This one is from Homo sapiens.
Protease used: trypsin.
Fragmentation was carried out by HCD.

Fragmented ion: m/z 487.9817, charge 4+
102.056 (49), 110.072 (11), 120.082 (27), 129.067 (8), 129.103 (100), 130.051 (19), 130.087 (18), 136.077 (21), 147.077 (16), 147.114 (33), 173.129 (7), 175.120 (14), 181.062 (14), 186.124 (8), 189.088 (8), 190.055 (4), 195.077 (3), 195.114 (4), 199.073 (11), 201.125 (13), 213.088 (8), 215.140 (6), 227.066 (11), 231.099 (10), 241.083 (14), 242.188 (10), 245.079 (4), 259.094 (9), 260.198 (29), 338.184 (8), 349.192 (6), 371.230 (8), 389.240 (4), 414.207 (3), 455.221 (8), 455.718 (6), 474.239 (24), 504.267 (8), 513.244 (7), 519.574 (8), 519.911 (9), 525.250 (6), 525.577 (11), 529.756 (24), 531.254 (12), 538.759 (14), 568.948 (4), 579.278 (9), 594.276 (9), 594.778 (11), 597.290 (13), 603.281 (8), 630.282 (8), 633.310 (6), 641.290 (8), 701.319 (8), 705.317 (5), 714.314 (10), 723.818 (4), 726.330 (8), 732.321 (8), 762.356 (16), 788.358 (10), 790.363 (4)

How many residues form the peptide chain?
16 residues long.

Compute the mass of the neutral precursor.
That works out to 1947.898 Da: (m/z − 1.00728) × 4.

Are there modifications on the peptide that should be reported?
None.

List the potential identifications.
EDLKEEEEGKEEDEIK
ID confidence: 99%

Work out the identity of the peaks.
a1+	102.056
y1-H2O+	129.103
y1-NH3+	130.087
y1+	147.114
GK internal	186.124
b2-H2O+	227.066
EE-CO internal	231.099
EE-H2O internal	241.083
y2-H2O+	242.188
b2+	245.079
EE internal	259.094
y2+	260.198
y3-H2O+	371.230
y3+	389.240
y15++++	455.718
y8++	474.239
y4+	504.267
y9-H2O++	529.756
y13+++	531.254
y9++	538.759
y14+++	568.948
b10++	594.276
y10-NH3++	594.778
b5-H2O+	597.290
y10++	603.281
y5+	633.310
b12-H2O++	714.314
y12-NH3++	723.818
b6-H2O+	726.330
y12++	732.321
y6+	762.356